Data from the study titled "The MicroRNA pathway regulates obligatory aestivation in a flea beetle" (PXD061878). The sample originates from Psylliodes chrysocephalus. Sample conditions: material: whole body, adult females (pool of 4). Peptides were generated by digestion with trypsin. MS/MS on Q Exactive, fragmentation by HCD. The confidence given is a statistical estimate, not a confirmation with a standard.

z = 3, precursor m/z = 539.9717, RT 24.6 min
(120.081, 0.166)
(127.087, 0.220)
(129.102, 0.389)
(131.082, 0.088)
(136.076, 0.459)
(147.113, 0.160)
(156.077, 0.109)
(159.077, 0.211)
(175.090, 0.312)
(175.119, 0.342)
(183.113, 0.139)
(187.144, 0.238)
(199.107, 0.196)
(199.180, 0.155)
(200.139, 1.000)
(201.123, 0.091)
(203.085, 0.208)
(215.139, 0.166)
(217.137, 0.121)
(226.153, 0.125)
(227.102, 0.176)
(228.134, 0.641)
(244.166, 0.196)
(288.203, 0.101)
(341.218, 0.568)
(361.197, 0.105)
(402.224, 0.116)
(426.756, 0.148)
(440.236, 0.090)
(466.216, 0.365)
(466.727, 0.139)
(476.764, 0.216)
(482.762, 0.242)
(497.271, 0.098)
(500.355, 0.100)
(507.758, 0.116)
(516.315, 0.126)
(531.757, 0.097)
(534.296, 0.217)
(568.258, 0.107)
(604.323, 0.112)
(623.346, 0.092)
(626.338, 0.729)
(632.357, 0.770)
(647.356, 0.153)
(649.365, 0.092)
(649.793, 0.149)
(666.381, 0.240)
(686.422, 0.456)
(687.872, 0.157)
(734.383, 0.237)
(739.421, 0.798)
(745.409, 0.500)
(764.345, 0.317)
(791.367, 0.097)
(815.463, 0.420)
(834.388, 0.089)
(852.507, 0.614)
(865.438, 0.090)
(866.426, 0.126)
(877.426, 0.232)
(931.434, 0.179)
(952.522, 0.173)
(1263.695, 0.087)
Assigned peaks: y(1) +R = 175.119, y(2) +I = 288.203, y(4) +VL = 500.355, y(6) +GE = 686.422, y(7) +E = 815.463, y(8) +H = 952.522, y(8)^2 = 476.764, y(11) +PTL = 1263.695, y(11)^2 = 632.357, y(13)^2 +PE = 745.409, y(13)^3 = 497.271, b(2) +KP = 226.153, b(6) = 666.381, b(7)^2 +H = 402.224, y(11)-H2O^2 = 623.346, y(12)-H2O^2 = 687.872, prec-NH3^3 = 534.296
Best match: KPEPTLHEGEVLIR (0.99)
Modifications: none | Calculated monoisotopic mass: 1616.8886 Da | Share of listed intensity explained: 27% | Bond coverage: 9 of 13 | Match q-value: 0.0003 | Protein: Enoyl reductase (ER) domain-containing protein (PSYICH_LOCUS2328, A0A9P0CLS0) | Location: 69-82 | Precursor neutral mass: 1616.893 Da | Residues whose order the peaks leave open: P4-L6, G9-E10, V11-L12